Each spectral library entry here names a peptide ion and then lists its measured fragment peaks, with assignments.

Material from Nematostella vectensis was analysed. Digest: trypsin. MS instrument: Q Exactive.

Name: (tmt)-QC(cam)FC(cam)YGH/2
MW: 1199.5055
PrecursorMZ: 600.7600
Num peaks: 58
110.071 78 immonium H
112.087 1
116.016 4
120.080 15 immonium F
122.071 1
133.043 14 immonium C(cam)
136.075 24 immonium Y
138.066 1 y1-H2O
150.066 1
156.076 100 y1
158.135 2
165.102 1
167.092 9
175.118 2
176.159 4
178.060 3
188.159 2
195.087 13 y2-H2O
213.097 35 y2
230.169 16 whole tag
245.635 2
247.196 1
259.632 2
280.110 2 internal-C(cam)F-CO
287.662 1
296.105 2
308.105 2 internal-C(cam)F
319.168 4
330.232 5 a1
333.166 2
358.227 15 b1
367.677 2
375.254 2
376.160 5 y3
381.121 1 internal-C(cam)YG
427.249 3
468.135 2 internal-C(cam)FC(cam)
490.262 5 a2
518.257 26 b2
536.190 2 y4
574.316 2
637.330 11 a3
665.325 21 b3
682.351 4
734.346 10
797.360 21 a4
825.354 27 b4
830.583 1
869.413 1
897.409 2
960.422 12 a5
988.417 10 b5
1001.451 1
1017.444 2 a6
1042.601 1
1043.377 1
1045.440 11 b6
1063.449 1
Probability correct: 99%

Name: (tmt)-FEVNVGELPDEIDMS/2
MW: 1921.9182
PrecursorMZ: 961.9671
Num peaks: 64
102.055 10 immonium E
104.053 23 immonium M
110.071 4
120.081 12 immonium F
123.117 5
136.075 5
140.047 9
155.081 4
167.081 5
171.076 6
173.128 6
175.119 14
176.159 5
185.092 15
187.071 7
197.128 6
202.107 11
213.087 62
219.079 21 y2-H2O
229.118 9
230.170 52 whole tag
237.090 12 y2
245.076 12
247.074 9
256.148 6
314.134 9
326.170 8 internal-LPD
340.150 6 internal-DEI-H2O
342.129 100 internal-PDE
343.254 5
349.242 7 a1
358.160 13 internal-DEI
376.274 20
377.237 5 b1
409.208 7
427.217 15
455.213 18 internal-ELPD
457.156 8
478.287 5 a2
490.323 7
506.280 38 b2
524.233 6
552.227 5
570.239 39 internal-PDEID
577.354 6 a3
605.279 6
605.349 24 b3
625.282 5
691.394 4 a4
719.392 53 b4
790.461 8 a5
814.378 5
818.459 42 b5
831.445 6
875.478 22 b6
905.503 5
976.523 15 a7
1004.522 82 b7
1089.605 7 a8
1105.178 5
1117.608 35 b8
1422.558 4
1422.741 5
1459.707 6
Probability correct: 99%